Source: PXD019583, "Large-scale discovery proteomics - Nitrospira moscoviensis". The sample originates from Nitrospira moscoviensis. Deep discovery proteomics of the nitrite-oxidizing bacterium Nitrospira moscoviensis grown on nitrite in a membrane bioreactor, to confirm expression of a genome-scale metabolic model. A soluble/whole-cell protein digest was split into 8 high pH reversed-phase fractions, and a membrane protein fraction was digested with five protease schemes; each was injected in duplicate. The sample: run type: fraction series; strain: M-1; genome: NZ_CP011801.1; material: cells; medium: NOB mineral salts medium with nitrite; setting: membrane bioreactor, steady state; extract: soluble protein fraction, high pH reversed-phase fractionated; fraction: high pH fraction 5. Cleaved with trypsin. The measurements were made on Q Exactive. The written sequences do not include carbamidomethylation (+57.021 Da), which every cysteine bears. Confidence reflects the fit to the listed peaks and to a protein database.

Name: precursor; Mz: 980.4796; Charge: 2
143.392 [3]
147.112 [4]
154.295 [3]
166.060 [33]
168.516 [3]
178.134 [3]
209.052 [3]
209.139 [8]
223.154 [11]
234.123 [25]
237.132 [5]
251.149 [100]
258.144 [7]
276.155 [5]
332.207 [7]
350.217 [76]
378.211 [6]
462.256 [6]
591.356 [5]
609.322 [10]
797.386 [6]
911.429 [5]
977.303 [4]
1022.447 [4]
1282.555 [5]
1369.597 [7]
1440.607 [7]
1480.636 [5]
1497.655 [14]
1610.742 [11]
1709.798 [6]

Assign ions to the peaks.
147.112 is y1, 276.155 is y2, 462.256 is y4, 609.322 is y5, 797.386 is y7, 911.429 is y8, 1282.555 is y11, 1369.597 is y12, 1440.607 is y13, 1497.655 is y14, 1610.742 is y15, 1709.798 is y16, 251.149 is b2, 350.217 is b3, 591.356 is b6, 258.144 is y2-H2O, 1022.447 is y9-NH3, 1480.636 is y14-NH3, 332.207 is b3-H2O, 223.154 is a2, 209.139 is int HV-CO, 237.132 is int HV

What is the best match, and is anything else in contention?
1) IHVIGASNEQNGMFSVEK	very strong

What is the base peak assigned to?
m/z 251.149 corresponds to b2, i.e. the first 2 residues (IH), charge 1+.

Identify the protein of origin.
Plastocyanin-like domain-containing protein (NITMOv2_3660, A0A0K2GHG0), residues 1499 to 1516.

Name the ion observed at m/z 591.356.
Peak m/z 591.356 -> b6: the first 6 residues (IHVIGA), charge 1+.

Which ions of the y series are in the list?
y1, y2, y4, y5, y7, y8, y11, y12, y13, y14, y15 and y16.